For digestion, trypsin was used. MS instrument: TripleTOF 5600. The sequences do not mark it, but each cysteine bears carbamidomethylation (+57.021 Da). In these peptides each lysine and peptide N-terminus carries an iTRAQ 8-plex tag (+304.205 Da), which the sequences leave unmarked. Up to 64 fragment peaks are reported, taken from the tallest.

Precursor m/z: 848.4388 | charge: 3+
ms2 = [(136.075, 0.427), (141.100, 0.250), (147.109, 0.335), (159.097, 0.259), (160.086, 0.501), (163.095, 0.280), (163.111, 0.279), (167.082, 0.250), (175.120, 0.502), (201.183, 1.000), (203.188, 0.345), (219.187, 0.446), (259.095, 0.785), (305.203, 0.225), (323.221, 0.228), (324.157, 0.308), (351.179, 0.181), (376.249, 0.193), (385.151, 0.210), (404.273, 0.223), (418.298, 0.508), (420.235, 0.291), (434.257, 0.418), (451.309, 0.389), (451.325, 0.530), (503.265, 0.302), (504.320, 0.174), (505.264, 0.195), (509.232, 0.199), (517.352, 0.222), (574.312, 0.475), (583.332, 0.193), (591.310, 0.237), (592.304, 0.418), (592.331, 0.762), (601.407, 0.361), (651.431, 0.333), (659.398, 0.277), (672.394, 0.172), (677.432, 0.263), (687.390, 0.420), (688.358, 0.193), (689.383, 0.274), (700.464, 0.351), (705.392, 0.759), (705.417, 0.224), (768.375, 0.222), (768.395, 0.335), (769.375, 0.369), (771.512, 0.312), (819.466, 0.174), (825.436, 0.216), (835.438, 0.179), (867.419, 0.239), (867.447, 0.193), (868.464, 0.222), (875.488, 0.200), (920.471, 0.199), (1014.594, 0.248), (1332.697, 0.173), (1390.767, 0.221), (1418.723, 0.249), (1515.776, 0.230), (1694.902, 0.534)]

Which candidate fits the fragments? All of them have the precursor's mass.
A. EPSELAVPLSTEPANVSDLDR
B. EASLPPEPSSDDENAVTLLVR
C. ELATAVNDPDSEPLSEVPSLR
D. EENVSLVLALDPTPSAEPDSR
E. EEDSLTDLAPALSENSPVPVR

Answer: B
b and y ions that find a matching peak: 2 for A, 10 for B, 2 for C, 2 for D and 2 for E.

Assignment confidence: very strong, 99%
Peak labels:
175.120 y1
324.157 PPE internal
434.257 b1
574.312 b3-H2O
592.331 b3
601.407 y5
687.390 b4-H2O
700.464 y6
705.417 b4
771.512 y7
1014.594 y9
1418.723 y13
1515.776 y14